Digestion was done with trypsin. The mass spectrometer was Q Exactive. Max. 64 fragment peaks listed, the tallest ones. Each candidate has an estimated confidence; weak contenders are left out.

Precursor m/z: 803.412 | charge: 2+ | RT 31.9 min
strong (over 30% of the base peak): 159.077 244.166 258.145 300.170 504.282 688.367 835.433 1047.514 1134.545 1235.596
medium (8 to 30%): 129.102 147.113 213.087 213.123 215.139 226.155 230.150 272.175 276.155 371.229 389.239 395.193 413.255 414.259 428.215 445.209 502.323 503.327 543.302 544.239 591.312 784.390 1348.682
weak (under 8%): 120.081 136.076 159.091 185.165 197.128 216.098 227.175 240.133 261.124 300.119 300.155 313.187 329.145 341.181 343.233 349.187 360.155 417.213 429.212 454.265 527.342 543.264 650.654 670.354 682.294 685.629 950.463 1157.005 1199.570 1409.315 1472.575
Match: TGVITSPDFPSPYPK [99%]
Elemental formula: C75H112N16O23
Cleavages seen: 12 of 14
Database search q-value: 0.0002
Observed mass: 1604.809 Da
Order not fixed by the main ion series: T1-G2, P12-Y13
Peak annotations: {"b3": 258.145, "y9": 1047.514, "y2": 244.166, "y6": 688.367, "y11": 1235.596, "y7": 835.433, "b2": 159.077, "y10": 1134.545, "y4": 504.282, "y12": 1348.682, "y1": 147.113, "internal IT": 215.139, "internal PSPY": 445.209, "internal PD": 213.087, "y2-H2O": 226.155, "y1-H2O": 129.102, "y5": 591.312, "internal PDFPS": 544.239, "a3": 230.150, "b4": 371.229, "y8": 950.463, "a4": 343.233, "internal PDF": 360.155, "Imm-F": 120.081, "b5-H2O": 454.265, "internal FPSP": 429.212, "internal PY": 261.124, "b3-H2O": 240.133, "y6-H2O": 670.354, "Imm-Y": 136.076, "internal SPD": 300.119, "internal IT-H2O": 197.128}